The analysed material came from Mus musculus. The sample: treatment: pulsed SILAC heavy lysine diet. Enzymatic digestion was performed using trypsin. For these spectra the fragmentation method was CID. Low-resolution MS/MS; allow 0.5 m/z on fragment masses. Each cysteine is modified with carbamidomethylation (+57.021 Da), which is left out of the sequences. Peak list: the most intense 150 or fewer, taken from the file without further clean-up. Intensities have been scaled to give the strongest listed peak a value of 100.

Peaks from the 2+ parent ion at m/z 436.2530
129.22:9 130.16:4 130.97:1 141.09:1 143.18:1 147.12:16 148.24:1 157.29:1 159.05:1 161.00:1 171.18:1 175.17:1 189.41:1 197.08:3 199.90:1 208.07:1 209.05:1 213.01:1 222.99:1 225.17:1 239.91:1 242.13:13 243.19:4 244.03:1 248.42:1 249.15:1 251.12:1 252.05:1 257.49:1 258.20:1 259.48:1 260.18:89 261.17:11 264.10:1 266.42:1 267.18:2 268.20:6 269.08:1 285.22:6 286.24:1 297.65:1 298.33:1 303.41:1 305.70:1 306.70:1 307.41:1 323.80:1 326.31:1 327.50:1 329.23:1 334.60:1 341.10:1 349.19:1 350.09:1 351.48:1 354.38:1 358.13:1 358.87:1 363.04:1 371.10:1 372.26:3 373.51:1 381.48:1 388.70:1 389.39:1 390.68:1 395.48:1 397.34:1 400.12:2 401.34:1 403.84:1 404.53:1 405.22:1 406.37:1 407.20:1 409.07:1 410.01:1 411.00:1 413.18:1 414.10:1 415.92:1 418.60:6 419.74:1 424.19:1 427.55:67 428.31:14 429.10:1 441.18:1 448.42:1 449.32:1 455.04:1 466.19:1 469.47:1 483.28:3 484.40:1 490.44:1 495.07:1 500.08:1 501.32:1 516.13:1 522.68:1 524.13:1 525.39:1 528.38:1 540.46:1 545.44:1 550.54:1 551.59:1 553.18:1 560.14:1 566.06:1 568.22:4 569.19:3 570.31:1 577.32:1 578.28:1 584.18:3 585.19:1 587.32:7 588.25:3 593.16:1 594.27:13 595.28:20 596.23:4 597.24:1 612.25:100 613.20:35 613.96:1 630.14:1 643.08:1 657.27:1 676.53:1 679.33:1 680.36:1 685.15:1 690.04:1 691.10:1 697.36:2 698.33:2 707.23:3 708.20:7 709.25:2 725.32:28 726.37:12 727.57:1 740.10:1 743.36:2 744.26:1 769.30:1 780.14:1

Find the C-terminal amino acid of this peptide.
K, lysine.

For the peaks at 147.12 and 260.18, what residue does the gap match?
The two peaks differ by 113.06; this matches leucine or isoleucine (L/I), residue mass 113.08.

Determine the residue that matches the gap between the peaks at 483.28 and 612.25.
The match is glutamate (E): gap 128.97, residue mass 129.04.

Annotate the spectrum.
y(1) = 147.12, y(2) = 260.18, y(5) = 587.32, b(2) = 285.22, b(4) = 483.28, b(5) = 612.25, b(6) = 725.32, y(1)-H2O = 129.22, b(2)-H2O = 267.18, b(2)-NH3 = 268.20, b(5)-H2O = 594.27, b(5)-NH3 = 595.28, y(2)-H2O or b(4)++ = 242.13, precursor-H2O++ = 427.55, b(4) M+1 = 484.40, y(5) M+1 = 588.25, b(5)-NH3 M+1 = 596.23, b(5) M+1 = 613.20

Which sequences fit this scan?
QRPTEIK, 98%

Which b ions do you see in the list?
b2, b4, b5 and b6.

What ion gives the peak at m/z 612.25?
m/z 612.25 represents b(5), namely the first 5 residues (QRPTE), charge 1+.

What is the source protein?
Keratin, type I cytoskeletal 14 (Krt14, Q61781), residues 160 to 166 (not unique: other genes encoding it, 2).